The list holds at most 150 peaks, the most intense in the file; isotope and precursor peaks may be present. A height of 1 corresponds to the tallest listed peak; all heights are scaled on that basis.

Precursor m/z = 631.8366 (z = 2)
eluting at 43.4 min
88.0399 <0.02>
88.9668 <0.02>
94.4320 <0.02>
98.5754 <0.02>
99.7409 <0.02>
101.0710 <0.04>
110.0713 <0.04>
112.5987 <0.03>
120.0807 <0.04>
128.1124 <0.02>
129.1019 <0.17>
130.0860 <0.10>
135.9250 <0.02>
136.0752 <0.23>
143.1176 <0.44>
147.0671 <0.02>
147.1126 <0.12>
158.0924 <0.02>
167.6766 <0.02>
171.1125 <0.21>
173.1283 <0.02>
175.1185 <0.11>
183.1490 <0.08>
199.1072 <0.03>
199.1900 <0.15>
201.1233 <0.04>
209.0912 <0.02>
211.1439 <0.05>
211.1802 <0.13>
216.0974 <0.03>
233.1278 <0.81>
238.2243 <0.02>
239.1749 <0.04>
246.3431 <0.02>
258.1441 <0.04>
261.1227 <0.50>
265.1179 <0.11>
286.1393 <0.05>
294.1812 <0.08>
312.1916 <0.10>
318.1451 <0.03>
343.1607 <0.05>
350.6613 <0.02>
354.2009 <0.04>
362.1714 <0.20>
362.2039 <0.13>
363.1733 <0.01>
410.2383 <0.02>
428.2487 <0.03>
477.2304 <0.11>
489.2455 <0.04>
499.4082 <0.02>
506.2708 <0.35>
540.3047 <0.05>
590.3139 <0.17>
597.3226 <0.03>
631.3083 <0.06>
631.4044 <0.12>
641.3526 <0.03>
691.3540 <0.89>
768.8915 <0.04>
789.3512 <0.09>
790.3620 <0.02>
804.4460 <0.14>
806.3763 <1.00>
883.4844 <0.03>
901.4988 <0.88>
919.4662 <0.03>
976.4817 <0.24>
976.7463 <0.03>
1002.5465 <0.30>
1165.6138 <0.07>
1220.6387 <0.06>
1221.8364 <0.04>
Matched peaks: 901.4988 [y8+] | 233.1278 [a2+] | 261.1227 [b2+] | 1002.5465 [y9+] | 136.0752 [Imm-Y] | 171.1125 [internal TP-CO] | 362.1714 [b3+] | 129.1019 [y1-H2O+] | 590.3139 [y5+] | 804.4460 [y7+] | 362.2039 [y3+] | 147.1126 [y1+] | 265.1179 [internal YT] | 477.2304 [y4+] | 312.1916 [internal TPI] | 130.0860 [y1-NH3+] | 183.1490 [internal PI-CO] | 294.1812 [internal TPI-H2O] | 1165.6138 [y10+] | 540.3047 [internal PITLD] | 211.1439 [internal PI] | 101.0710 [Imm-Q] | 258.1441 [y2-NH3+] | 883.4844 [y8-H2O+] | 216.0974 [internal SQ] | 199.1072 [internal TP] | 88.0399 [Imm-D] | 363.1733 [b3+ isotope]
Candidate peptides:
1. PYTPITLDSQK, probability 0.99
Formula: C57H91N13O19; Calculated monoisotopic mass: 1261.6554 Da; Share of listed intensity explained: 51%; Bonds covered: 8 of 10; Source protein: NADH-cytochrome b5 reductase (G4LXR9); Position in protein: 96-106; Organism: Schistosoma mansoni; Residues the ladder does not order: I5-T6, S9-Q10

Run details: This sample is of Schistosoma mansoni origin. Conditions of this sample: material: esophageal fragment of adult worm; time: adult, 45 days after mouse infection. The digest was prepared with trypsin. Which instrument? Q Exactive HF.